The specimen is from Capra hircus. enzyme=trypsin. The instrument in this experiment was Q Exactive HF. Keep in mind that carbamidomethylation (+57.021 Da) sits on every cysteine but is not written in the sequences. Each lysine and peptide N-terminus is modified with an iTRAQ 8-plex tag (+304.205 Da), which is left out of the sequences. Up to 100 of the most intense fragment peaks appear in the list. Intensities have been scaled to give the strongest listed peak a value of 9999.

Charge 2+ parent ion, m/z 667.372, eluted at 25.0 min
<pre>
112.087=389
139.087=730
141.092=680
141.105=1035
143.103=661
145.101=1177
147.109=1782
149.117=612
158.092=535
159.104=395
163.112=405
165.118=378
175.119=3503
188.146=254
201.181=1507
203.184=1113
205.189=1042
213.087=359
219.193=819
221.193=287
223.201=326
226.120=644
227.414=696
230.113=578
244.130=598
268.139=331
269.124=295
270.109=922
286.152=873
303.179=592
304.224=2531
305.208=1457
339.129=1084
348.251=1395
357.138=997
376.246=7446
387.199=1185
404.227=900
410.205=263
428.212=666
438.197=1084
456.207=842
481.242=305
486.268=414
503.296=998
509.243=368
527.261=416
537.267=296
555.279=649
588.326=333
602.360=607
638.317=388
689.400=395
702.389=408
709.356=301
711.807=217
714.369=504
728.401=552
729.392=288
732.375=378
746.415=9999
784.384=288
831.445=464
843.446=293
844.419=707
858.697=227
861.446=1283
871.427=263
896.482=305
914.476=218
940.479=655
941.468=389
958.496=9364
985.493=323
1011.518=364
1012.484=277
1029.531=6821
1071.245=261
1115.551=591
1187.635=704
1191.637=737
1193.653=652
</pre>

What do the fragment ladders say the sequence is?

At charge 2+, a precursor m/z of 667.372 gives a neutral mass of 1332.729 Da.

The y ladder begins at 19.018 (water plus a proton) and is read from the C-terminus:
y1 175.119: +156.101 = R
y2 303.179: +128.060 = Q
y3 404.227: +101.048 = T
y4 503.296: +99.069 = V
y5 602.360: +99.064 = V
y6 689.400: +87.040 = S
y7 746.415: +57.015 = G
y8 861.446: +115.031 = D
y9 958.496: +97.050 = P
Interval from the last y ion to the full peptide (MH+): 375.24 = A with the terminal +304.21

b series, read from the N-terminus, starting from a proton (1.007):
b1 376.246: +375.239 = A with the terminal +304.21
b3 588.326: +212.080 = a gap, perhaps D + P
b5 732.375: +144.049 = a gap, perhaps G + S
b6 831.445: +99.070 = V

So the match is APDGSVVTQR, and its mass works out to 1332.730 Da.

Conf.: 0.99
Peaks accounted for:
immonium R-NH3: 112.087
y1-NH3+: 158.092
y1+: 175.119
int PD: 213.087
int GSV-H2O: 226.120
int TQ: 230.113
int GSV: 244.130
int PDG: 270.109
y2-NH3+: 286.152
y2+: 303.179
a1+: 348.251
int PDGS: 357.138
b1+: 376.246
y3-NH3+: 387.199
y3+: 404.227
int PDGSV: 456.207
y4-NH3+: 486.268
y4+: 503.296
int PDGSVV: 555.279
b3+: 588.326
y5+: 602.360
y6+: 689.400
b5-H2O+: 714.369
y7-H2O+: 728.401
y7-NH3+: 729.392
b5+: 732.375
y7+: 746.415
b6+: 831.445
y8-H2O+: 843.446
y8-NH3+: 844.419
y8+: 861.446
y9-H2O+: 940.479
y9-NH3+: 941.468
y9+: 958.496